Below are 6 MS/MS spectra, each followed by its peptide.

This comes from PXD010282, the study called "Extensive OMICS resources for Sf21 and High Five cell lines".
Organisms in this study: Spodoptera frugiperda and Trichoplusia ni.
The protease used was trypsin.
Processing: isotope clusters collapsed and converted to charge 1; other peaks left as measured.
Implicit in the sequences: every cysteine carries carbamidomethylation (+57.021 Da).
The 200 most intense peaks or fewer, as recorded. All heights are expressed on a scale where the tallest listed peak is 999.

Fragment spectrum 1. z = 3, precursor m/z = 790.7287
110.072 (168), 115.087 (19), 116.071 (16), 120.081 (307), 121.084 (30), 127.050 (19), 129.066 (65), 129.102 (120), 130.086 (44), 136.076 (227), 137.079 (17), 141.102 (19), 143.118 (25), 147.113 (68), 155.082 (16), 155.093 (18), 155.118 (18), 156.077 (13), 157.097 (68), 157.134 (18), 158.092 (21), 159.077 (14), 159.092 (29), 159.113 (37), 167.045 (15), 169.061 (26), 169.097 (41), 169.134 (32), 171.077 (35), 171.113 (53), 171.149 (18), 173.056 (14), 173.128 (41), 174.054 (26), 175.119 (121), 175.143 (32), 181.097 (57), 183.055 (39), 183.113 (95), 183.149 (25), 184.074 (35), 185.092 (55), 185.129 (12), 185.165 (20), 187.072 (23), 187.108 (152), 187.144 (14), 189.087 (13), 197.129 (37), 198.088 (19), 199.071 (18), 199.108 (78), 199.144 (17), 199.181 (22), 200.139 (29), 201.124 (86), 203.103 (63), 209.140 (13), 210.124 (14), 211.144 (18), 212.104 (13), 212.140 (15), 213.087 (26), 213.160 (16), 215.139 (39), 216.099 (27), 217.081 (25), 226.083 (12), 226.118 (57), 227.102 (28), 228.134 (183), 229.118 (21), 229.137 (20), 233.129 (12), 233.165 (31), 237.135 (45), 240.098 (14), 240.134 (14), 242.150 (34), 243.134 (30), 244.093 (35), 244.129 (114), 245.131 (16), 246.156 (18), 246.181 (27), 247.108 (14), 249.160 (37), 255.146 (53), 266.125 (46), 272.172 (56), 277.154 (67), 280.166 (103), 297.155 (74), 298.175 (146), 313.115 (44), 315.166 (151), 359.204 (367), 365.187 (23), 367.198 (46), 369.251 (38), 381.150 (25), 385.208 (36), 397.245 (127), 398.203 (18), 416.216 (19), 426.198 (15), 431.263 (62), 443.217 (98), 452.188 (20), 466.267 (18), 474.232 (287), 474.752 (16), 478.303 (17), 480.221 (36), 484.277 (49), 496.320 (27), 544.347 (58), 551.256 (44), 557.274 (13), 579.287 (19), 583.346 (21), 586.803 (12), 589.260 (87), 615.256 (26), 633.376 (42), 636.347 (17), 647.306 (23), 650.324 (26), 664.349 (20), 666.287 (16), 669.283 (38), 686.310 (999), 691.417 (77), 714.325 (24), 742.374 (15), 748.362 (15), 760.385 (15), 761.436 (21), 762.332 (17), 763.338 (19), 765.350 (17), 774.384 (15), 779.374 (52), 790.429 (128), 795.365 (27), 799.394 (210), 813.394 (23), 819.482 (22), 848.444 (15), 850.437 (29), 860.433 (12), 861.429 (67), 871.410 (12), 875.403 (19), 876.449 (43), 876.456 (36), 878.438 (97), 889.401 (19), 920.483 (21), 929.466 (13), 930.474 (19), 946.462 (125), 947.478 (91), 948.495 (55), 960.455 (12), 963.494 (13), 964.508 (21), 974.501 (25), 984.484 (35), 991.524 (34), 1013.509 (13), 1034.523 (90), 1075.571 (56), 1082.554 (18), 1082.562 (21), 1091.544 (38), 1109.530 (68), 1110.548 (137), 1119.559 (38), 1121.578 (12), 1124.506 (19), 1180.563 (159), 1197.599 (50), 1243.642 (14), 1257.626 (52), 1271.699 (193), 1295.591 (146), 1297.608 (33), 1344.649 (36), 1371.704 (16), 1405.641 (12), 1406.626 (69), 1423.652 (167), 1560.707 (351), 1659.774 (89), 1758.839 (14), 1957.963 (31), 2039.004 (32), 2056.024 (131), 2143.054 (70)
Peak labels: Imm-H (110.072); Imm-F (120.081); Imm-F iso1 (121.084); b2 (129.066); internal GV-CO (129.102); Imm-Y (136.076); Imm-Y iso1 (137.079); internal GV (157.097); y1-NH3 (158.092); internal DA-CO (159.077); internal VS-CO (159.113); internal VS-H2O (169.097); internal PT-CO (171.113); internal VV-CO (171.149); internal TV-CO (173.128); y1 (175.119); internal PT-H2O (181.097); internal TV-H2O (183.113); internal LP-CO (183.149); internal SP (185.092); internal DA (187.072); internal VS (187.108); internal PT (199.108); internal VV (199.144); a3 (200.139); internal TV (201.124); internal VH-CO (209.140); b3-H2O (210.124); internal LP (211.144); internal PD (213.087); internal QD-CO (216.099); internal GVS-H2O (226.118); b3 (228.134); b3 iso1 (229.137); internal VH (237.135); internal QD (244.093); internal GVS (244.129); internal GVS iso1 (245.131); y2-NH3 (255.146); internal HQ (266.125); y2 (272.172); internal PTV-H2O (280.166); b4-H2O (297.155); internal PTV (298.175); b4 (315.166); y3 (359.204); internal HQD (381.150); internal VSPT (385.208); internal PTVV (397.245); internal HQDA (452.188); y4 (474.232); internal VHQD (480.221); b12-H2O 2+ (586.803); y5 (589.260); internal PTVVVH (633.376); y6-NH3 (669.283); y6 (686.310); y7 (799.394); y15-NH3 2+ (871.410); y16 2+ (929.466); y8 (946.462); y9 (1109.530); y10 (1180.563); b13-H2O (1243.642); y11 (1295.591); y12-H2O (1405.641); y12-NH3 (1406.626); y12 (1423.652); y13 (1560.707); y14 (1659.774); y15 (1758.839); y18-NH3 (2039.004); y18 (2056.024); y19 (2143.054)
Matches:
1. AGVSPTVVVHQDAYFLPDDSPR (prob. 99%)
Theoretical neutral mass: 2369.1652 Da
Protein: Nicotinamide riboside kinase 1 (LOC118279213, A0A2H1VGW1)

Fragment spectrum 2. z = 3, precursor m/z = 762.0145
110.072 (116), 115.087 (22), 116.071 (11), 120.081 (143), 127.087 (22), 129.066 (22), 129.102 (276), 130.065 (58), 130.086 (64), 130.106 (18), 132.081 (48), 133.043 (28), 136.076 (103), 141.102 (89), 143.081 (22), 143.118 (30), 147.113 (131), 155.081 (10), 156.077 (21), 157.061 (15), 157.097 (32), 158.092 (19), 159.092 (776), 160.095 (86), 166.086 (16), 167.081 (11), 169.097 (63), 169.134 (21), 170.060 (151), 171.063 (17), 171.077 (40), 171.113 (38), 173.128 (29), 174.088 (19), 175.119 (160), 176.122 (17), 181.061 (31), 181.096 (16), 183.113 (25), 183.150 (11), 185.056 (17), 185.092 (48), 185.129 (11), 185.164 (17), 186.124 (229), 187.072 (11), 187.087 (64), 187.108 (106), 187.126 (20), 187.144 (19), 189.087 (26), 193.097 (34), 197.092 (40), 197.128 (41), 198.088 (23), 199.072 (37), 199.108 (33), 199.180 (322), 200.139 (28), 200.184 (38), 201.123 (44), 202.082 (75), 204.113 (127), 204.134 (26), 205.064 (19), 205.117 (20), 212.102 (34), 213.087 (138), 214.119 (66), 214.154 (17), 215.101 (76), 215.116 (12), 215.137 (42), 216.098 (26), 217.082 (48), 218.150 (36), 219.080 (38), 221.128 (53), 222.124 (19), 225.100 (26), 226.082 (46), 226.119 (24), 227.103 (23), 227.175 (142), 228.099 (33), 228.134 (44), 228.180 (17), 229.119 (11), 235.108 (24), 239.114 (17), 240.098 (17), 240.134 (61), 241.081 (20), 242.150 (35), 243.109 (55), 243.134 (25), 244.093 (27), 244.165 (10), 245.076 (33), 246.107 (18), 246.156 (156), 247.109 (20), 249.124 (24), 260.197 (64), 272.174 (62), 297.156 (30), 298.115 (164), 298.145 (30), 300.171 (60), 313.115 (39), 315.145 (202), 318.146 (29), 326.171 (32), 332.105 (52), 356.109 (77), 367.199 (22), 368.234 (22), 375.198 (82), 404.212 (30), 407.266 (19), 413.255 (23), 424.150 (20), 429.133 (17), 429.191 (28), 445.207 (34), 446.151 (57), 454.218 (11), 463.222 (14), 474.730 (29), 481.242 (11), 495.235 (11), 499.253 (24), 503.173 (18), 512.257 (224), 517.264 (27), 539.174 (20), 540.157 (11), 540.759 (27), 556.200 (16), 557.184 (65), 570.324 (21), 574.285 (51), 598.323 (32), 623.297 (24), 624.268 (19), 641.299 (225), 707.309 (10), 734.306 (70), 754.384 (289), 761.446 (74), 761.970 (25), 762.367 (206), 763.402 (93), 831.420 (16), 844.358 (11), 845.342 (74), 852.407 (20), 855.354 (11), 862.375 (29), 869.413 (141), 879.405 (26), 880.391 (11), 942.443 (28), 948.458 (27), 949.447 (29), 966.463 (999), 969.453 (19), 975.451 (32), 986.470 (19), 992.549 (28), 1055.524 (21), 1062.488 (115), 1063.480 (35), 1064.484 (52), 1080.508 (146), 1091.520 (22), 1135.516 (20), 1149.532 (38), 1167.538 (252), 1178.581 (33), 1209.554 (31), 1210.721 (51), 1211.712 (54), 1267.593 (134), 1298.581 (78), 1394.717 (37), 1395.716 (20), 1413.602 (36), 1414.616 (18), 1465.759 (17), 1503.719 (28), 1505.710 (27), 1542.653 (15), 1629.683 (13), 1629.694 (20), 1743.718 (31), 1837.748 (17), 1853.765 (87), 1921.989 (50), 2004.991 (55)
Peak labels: Imm-H (110.072); y1-NH3 (158.092); Imm-W (159.092); Imm-W iso1 (160.095); internal NS-CO (174.088); y1 (175.119); y1 iso1 (176.122); internal PD-CO (185.092); internal SE-CO (189.087); internal SE-H2O (199.072); a2 (199.180); a2 iso1 (200.184); internal DI-CO (201.123); internal NS (202.082); internal NP (212.102); internal PD (213.087); internal IE-CO (215.137); internal SE (217.082); internal MS (219.080); b2 (227.175); b2 iso1 (228.180); internal DI (229.119); internal QN (243.109); internal IE (243.134); internal ED (245.076); y2 (246.156); internal LW-CO (272.174); internal LW (300.171); internal WQ (315.145); internal PDI (326.171); y3 (375.198); b3 (413.255); internal WQN (429.191); internal NSED (446.151); y8-H2O 2+ (474.730); y4-NH3 (495.235); y4 (512.257); y9 2+ (540.759); y5-NH3 (624.268); y5 (641.299); y12 2+ (707.309); y6 (754.384); y7 (869.413); y8-H2O (948.458); y8 (966.463); y9-H2O (1062.488); y9 (1080.508); y10-H2O (1149.532); y10 (1167.538); y11 (1298.581); y12 (1413.602); y12 iso1 (1414.616); y13 (1542.653); y14 (1629.683); y15 (1743.718); y16-H2O (1853.765)
Matches:
1. ILWQNSEDMSNPDIEHEAR (prob. 99%)
Theoretical neutral mass: 2283.0226 Da
Protein: Probable cGMP 3',5'-cyclic phosphodiesterase subunit delta (LOC118263372, A0A2H1VGT6)

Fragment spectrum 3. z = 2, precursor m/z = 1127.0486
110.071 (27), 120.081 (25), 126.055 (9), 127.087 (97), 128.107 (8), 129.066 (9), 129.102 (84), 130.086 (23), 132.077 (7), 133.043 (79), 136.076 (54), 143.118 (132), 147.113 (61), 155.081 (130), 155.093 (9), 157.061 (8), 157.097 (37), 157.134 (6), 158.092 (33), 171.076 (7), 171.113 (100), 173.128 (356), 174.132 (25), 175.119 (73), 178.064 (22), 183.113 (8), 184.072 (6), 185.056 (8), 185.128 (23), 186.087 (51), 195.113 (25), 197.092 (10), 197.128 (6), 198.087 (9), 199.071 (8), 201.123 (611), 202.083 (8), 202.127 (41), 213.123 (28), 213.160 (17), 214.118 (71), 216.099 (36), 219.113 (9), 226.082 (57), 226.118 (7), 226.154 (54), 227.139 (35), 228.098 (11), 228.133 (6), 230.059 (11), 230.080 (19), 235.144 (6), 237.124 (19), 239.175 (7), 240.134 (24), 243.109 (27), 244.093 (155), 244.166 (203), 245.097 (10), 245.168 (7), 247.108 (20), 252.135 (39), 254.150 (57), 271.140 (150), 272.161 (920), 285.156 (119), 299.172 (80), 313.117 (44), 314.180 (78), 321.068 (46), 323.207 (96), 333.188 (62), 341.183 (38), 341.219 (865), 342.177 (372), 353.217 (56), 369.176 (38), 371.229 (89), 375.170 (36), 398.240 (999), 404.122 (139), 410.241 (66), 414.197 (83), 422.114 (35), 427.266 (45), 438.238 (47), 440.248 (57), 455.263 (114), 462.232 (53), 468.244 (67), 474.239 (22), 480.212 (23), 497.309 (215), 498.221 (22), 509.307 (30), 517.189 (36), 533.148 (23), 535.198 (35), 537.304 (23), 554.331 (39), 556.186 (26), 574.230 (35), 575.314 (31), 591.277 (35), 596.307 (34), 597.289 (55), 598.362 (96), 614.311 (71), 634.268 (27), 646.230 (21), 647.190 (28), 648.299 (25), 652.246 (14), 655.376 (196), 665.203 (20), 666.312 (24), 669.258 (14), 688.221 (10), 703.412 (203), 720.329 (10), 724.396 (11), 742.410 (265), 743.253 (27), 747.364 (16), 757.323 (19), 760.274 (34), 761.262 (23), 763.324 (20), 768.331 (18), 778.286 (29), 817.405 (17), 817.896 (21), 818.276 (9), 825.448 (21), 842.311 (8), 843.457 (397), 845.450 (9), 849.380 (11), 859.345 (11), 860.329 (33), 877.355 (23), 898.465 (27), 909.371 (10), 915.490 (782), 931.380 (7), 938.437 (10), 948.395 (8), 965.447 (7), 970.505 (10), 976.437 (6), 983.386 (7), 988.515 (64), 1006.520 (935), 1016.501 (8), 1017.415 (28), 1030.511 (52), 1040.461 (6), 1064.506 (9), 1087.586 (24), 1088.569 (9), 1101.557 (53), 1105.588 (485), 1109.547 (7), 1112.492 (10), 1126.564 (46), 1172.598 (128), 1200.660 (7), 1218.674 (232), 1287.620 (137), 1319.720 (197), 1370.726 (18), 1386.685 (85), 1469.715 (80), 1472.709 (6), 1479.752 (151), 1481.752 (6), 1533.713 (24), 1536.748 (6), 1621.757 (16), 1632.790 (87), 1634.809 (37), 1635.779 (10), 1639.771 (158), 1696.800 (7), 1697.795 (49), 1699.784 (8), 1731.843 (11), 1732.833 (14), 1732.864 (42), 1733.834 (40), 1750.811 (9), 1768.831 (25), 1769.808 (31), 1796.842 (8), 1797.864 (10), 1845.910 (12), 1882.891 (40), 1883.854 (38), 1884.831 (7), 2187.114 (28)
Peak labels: internal GP-CO (127.087); y1-H2O (129.102); y1-NH3 (130.086); Imm-C(cam) (133.043); Imm-Y (136.076); internal AV-CO (143.118); y1 (147.113); internal GP (155.081); internal VG (157.097); internal IA-CO (157.134); internal AV (171.113); a2 (173.128); a2 iso1 (174.132); b2-H2O (183.113); internal IA (185.128); internal PP (195.113); b2 (201.123); b2 iso1 (202.127); internal LV (213.160); internal VN (214.118); internal NE-CO (216.099); internal NE-H2O (226.082); y2-H2O (226.154); y2-NH3 (227.139); internal NE (244.093); y2 (244.166); internal NE iso1 (245.097); y2 iso1 (245.168); internal GPP (252.135); b3-H2O (254.150); b3 (272.161); internal AVN (285.156); internal CC (321.068); y3-H2O (323.207); y3 (341.219); b4-H2O (353.217); b4 (371.229); internal CTL (375.170); y4 (398.240); internal NEC (404.122); internal AVNE (414.197); internal CCT (422.114); b5-NH3 (468.244); internal CTLV (474.239); y5 (497.309); internal CCTL (535.198); b6-H2O (596.307); b6-NH3 (597.289); y6 (598.362); b6 (614.311); y7 (655.376); y8-H2O (724.396); y8 (742.410); b7-NH3 (757.323); y9-H2O (825.448); y9 (843.457); y10-H2O (988.515); y10 (1006.520); b9-H2O (1017.415); y11-H2O (1087.586); y11-NH3 (1088.569); y11 (1105.588); y12-H2O (1200.660); y12 (1218.674); y13 (1319.720); y14 (1479.752); y15-H2O (1621.757); y15 (1639.771); y16-H2O (1750.811); y16 (1768.831)
Matches:
1. SIAVNECCTLVYTSGTVGPPK (prob. 99%)
Theoretical neutral mass: 2252.0817 Da

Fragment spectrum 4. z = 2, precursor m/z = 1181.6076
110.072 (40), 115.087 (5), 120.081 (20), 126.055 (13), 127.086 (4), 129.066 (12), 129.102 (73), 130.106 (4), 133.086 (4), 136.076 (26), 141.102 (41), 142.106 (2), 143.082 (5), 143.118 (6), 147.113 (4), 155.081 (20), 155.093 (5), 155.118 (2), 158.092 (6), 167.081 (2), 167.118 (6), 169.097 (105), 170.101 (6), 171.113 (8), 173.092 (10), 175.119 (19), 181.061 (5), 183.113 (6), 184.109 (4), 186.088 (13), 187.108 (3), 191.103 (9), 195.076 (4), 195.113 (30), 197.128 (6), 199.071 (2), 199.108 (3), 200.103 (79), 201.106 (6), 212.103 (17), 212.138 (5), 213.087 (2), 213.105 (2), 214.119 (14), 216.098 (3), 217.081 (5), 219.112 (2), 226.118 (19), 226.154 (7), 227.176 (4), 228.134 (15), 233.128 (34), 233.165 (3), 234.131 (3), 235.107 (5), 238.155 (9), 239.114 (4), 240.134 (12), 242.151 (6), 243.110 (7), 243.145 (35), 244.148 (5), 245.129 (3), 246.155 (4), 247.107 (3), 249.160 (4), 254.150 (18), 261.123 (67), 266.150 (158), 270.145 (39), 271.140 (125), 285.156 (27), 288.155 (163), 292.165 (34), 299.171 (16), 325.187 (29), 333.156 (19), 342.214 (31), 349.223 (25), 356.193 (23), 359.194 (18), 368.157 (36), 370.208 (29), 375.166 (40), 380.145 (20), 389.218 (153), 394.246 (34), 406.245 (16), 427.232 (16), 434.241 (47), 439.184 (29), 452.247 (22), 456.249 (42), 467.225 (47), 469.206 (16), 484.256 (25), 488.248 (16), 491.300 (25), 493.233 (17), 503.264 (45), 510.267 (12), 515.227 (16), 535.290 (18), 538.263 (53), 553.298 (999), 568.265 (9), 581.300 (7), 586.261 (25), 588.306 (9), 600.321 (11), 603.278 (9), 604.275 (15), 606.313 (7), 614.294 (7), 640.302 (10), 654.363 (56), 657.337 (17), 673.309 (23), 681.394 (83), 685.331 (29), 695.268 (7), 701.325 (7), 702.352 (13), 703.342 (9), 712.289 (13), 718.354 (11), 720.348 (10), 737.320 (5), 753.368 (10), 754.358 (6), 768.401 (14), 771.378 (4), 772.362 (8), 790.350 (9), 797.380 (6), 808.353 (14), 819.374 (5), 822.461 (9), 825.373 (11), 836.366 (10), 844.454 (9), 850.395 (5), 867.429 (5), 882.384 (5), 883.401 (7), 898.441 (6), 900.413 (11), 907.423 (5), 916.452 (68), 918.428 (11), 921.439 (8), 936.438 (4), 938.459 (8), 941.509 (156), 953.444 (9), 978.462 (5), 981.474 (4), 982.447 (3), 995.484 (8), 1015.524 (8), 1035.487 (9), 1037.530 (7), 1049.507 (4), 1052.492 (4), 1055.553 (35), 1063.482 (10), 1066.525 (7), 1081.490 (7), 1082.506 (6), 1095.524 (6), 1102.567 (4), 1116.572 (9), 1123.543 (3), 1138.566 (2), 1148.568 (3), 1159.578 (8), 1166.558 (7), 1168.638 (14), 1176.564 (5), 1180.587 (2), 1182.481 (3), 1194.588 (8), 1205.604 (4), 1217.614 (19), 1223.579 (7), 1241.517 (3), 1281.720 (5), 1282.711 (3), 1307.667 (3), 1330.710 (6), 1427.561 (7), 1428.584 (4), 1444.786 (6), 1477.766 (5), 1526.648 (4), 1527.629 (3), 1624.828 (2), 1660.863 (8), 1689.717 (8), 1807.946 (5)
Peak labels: internal AA-CO (115.087); Imm-F (120.081); b2 (129.066); Imm-Y (136.076); internal PA-CO (141.102); internal PA-CO iso1 (142.106); internal AA (143.082); internal AV-CO (143.118); internal NA-CO (158.092); internal PP-CO (167.118); internal PA (169.097); internal PA iso1 (170.101); internal AV (171.113); y2-H2O (173.092); internal NP-CO (184.109); internal NA (186.088); y2 (191.103); internal PP (195.113); internal SE-H2O (199.071); b3 (200.103); b3 iso1 (201.106); internal NP (212.103); internal NP iso1 (213.105); internal VN (214.119); internal SE (217.081); internal AF (219.112); internal KP (226.154); internal LL (227.176); internal LN (228.134); internal PY-CO (233.128); internal PY-CO iso1 (234.131); internal FS (235.107); internal APA (240.134); internal AAV (242.151); a4 (243.145); a4 iso1 (244.148); internal PY (261.123); internal PPA (266.150); y3-H2O (270.145); b4 (271.140); internal AVN (285.156); y3 (288.155); internal YK (292.165); internal LNP (325.187); internal NAF (333.156); a5 (342.214); internal AAVN (356.193); y4 (359.194); b5 (370.208); internal NPY (375.166); internal SEY (380.145); internal PYK (389.218); internal KPPA (394.246); internal PPAPA (434.241); y5 (456.249); b6-NH3 (467.225); b6 (484.256); internal LNPY (488.248); internal SEYL (493.233); internal NPYK (503.264); y6-H2O (535.290); b7-NH3 (538.263); y6 (553.298); internal PYKPPA (654.363); y7 (681.394); b8-NH3 (685.331); b8 (702.352); b9-H2O (771.378); b9-NH3 (772.362); y8 (844.454); b10-H2O (900.413); b10 (918.428); y9 (941.509); y10 (1055.553); b11-H2O (1063.482); b11 (1081.490); y11 (1168.638); b12-H2O (1176.564); b12 (1194.588); y12 (1281.720); b13 (1307.667); y13 (1444.786); y15 (1660.863)
Matches:
1. GAAAVNAFSEYLLNPYKPPAPAT (prob. 99%)
Theoretical neutral mass: 2361.2005 Da
Protein: ATPase ASNA1 homolog (LOC118266162, A0A2H1W6L0)

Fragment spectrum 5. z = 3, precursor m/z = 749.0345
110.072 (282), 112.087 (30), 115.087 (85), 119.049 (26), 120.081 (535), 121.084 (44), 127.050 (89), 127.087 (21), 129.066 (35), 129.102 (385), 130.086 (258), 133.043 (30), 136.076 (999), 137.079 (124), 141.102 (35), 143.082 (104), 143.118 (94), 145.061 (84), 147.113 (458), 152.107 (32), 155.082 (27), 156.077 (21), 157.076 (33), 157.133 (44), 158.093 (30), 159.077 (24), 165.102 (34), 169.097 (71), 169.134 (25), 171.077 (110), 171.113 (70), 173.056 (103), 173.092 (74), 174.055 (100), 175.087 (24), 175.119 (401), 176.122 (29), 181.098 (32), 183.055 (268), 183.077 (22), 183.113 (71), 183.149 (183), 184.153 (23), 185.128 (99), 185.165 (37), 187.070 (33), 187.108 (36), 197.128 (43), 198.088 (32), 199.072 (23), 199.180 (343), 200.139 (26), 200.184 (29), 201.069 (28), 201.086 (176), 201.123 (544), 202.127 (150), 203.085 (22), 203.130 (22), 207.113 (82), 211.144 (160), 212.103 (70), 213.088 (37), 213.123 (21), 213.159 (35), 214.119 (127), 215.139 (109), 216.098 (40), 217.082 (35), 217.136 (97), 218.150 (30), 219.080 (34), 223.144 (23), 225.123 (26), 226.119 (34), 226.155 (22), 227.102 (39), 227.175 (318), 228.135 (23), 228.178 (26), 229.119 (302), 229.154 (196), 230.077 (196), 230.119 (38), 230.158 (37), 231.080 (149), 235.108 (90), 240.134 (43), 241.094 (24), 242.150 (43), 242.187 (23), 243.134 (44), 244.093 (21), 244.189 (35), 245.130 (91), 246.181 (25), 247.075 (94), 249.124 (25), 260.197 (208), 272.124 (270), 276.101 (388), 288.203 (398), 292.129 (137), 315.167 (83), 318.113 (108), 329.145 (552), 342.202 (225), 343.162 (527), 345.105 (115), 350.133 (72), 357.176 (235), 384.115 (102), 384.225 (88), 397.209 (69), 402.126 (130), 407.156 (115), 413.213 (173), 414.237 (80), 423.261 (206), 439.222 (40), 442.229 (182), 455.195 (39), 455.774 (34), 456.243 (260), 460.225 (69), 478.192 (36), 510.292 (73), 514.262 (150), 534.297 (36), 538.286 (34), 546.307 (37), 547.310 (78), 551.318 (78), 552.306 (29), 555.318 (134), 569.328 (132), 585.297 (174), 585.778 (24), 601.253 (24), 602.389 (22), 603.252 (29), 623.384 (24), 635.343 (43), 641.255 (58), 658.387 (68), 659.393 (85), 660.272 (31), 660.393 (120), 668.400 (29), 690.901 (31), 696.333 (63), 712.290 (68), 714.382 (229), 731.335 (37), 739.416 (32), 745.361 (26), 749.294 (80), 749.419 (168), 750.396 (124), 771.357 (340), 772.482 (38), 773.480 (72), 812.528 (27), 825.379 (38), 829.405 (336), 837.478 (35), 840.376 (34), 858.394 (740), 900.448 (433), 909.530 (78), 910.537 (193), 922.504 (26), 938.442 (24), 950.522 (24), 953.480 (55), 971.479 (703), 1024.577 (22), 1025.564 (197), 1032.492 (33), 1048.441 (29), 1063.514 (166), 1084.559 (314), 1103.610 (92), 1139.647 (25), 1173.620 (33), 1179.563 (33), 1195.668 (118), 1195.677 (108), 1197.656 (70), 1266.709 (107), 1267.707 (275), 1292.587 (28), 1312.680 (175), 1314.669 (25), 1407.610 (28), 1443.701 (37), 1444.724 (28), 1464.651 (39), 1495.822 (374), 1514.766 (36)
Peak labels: Imm-H (110.072); b2-H2O (127.050); y1-H2O (129.102); y1-NH3 (130.086); b2 (145.061); y1 (147.113); y3 2+ (207.113); y4-NH3 2+ (249.124); internal AAE (272.124); b3 (276.101); internal AMD (318.113); internal DLI (342.202); internal AAEA (343.162); y3 (413.213); b5 (460.225); y4 (514.262); y5 (585.297); y6-H2O (696.333); b8 (731.335); y7 (771.357); y8-H2O (840.376); y8 (858.394); y9-H2O (953.480); y9 (971.479); b11 (1048.441); y10 (1084.559); y11 (1197.656); y12 (1312.680); y13 (1443.701); y14 (1514.766)
Matches:
1. SGMLAAEAAMDLIISGEATHEK (prob. 99%)
Theoretical neutral mass: 2244.0766 Da

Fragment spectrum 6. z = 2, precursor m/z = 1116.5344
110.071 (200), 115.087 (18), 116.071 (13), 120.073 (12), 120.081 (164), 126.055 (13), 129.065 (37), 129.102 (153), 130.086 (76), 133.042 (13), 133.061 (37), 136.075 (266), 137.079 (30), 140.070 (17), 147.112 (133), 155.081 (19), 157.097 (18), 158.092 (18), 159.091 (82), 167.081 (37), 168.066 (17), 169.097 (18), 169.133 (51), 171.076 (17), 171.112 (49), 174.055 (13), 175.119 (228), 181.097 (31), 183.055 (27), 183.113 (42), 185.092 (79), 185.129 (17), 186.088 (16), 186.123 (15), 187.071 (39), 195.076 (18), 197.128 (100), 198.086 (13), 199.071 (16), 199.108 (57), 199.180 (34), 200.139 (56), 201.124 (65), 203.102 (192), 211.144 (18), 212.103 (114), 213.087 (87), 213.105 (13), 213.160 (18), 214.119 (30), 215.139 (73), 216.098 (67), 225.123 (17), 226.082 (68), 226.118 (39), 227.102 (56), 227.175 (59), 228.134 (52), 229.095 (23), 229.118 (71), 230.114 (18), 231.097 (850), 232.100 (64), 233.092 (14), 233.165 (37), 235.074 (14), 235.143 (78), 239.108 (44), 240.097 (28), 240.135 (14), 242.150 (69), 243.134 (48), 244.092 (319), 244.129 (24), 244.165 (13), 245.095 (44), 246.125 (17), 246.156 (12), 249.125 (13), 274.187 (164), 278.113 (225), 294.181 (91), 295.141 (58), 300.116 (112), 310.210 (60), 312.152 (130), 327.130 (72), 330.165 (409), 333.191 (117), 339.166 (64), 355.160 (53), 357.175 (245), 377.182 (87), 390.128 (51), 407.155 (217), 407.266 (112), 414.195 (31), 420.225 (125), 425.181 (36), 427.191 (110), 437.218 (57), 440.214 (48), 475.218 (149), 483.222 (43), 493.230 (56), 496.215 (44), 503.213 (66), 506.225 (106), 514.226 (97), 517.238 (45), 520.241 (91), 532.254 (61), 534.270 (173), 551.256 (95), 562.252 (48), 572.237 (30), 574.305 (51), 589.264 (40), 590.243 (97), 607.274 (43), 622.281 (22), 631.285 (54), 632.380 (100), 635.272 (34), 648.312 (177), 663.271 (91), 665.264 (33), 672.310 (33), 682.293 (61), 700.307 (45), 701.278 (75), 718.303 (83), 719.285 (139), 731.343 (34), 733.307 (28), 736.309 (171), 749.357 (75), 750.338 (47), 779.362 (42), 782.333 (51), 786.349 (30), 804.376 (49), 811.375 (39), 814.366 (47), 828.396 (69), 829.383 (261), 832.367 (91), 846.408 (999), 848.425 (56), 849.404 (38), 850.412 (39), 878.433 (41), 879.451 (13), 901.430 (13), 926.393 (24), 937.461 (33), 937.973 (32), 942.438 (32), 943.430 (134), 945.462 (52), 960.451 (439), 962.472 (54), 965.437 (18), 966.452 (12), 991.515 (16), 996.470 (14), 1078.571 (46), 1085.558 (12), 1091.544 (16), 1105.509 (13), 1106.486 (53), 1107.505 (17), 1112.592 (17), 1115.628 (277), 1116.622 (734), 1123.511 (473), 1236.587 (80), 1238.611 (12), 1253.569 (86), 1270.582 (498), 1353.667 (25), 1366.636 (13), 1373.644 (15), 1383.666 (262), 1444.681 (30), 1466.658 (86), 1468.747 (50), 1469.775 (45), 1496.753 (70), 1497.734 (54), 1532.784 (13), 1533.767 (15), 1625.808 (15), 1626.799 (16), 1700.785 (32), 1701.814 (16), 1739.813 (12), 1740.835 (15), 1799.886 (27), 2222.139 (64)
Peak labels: Imm-F (120.081); y1-H2O (129.102); y1-NH3 (130.086); Imm-Y (136.075); Imm-Y iso1 (137.079); y1 (147.112); Imm-W (159.091); internal PT-CO (171.112); internal PT-H2O (181.097); internal TN-H2O (198.086); internal PT (199.108); internal LL-CO (199.180); internal EV-CO (201.124); a2 (203.102); internal NP (212.103); b2-H2O (213.087); internal NP iso1 (213.105); internal EL-CO (215.139); internal TN (216.098); internal EL-H2O (225.123); internal NE-H2O (226.082); internal LL (227.175); internal NN (229.095); internal EV (229.118); b2 (231.097); b2 iso1 (232.100); internal EL (243.134); internal NE (244.092); internal NE iso1 (245.095); internal YN (278.113); b3-H2O (312.152); b3 (330.165); y2 (333.191); internal NEL-H2O (339.166); internal NEL (357.175); internal VYN (377.182); internal YNE (407.155); y3 (420.225); internal FYN (425.181); internal NPTN (427.191); b4-H2O (475.218); b4 (493.230); internal EVYN (506.225); internal PTNNS (514.226); y4-NH3 (517.238); internal YNEL (520.241); y4 (534.270); b5-H2O (589.264); b5-NH3 (590.243); b5 (607.274); y5-NH3 (631.285); y5 (648.312); internal PTNNSW (700.307); b6-H2O (718.303); b6-NH3 (719.285); y6-H2O (731.343); b6 (736.309); y6 (749.357); y7-H2O (828.396); y7-NH3 (829.383); b7-NH3 (832.367); y7 (846.408); b7 (849.404); b7 iso1 (850.412); y8-H2O (942.438); y8-NH3 (943.430); b8-NH3 (945.462); y8 (960.451); b8 (962.472); b9-H2O (1091.544); y9-H2O (1105.509); y9-NH3 (1106.486); y9 (1123.511); y10 (1270.582); y11-NH3 (1366.636); y11 (1383.666); y12 (1496.753)
Matches:
1. TEVYNELLFYNPTNNSWK (prob. 99%)
Theoretical neutral mass: 2231.0535 Da